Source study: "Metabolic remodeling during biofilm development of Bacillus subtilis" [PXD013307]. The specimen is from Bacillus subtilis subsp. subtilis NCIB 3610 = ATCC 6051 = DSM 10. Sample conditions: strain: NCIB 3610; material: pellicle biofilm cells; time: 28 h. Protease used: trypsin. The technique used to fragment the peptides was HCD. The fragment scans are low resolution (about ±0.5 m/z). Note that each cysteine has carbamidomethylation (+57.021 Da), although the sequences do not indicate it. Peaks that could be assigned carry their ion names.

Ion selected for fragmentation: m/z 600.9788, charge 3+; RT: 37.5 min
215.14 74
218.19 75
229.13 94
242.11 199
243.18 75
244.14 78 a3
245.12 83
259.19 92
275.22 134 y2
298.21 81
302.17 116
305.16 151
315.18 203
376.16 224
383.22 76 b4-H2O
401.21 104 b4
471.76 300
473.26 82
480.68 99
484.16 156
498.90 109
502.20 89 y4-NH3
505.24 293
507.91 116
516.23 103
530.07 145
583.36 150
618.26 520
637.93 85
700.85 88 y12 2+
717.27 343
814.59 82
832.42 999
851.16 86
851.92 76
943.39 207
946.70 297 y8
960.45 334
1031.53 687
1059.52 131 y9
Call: VGDEVEIIGLQEEN[Deamidated]KK, 0.55; alternatively VGDEVEIIGLQ[Deamidated]EENKK, 0.10
The peaks do not settle the modification site.